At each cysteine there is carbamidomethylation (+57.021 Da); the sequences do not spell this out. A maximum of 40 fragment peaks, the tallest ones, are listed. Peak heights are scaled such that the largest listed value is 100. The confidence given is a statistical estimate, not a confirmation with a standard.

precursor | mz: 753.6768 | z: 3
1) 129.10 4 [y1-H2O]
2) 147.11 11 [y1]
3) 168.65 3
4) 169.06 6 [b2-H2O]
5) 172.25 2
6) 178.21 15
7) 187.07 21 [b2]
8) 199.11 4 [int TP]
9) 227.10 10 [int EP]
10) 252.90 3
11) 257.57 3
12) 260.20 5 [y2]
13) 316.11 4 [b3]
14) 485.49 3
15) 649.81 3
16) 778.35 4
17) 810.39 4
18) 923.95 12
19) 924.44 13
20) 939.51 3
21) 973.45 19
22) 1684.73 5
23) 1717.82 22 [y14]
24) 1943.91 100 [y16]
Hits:
#1 [Acetyl]-SGEPEVTRTPEEEEEEEIK	90%
PTMs: acetylation on the N-terminus; Chemical formula: C93H147N23O42; Theoretical neutral mass: 2258.0074 Da; Mass error: +0.5 ppm; Explained intensity: 67%; Bond coverage: 5 of 18; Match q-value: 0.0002

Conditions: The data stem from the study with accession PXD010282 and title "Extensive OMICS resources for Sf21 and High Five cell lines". Species in the dataset: Spodoptera frugiperda and Trichoplusia ni. Conditions of this sample: strain: High Five; material: cells; extract: tryptic peptides, high pH reversed-phase prefractionated; method: MaxQuant Andromeda peak list, HCD FTMS. Proteins were subjected to digestion with trypsin. Where isotope peaks gave a fragment's charge, it was converted to its singly charged m/z.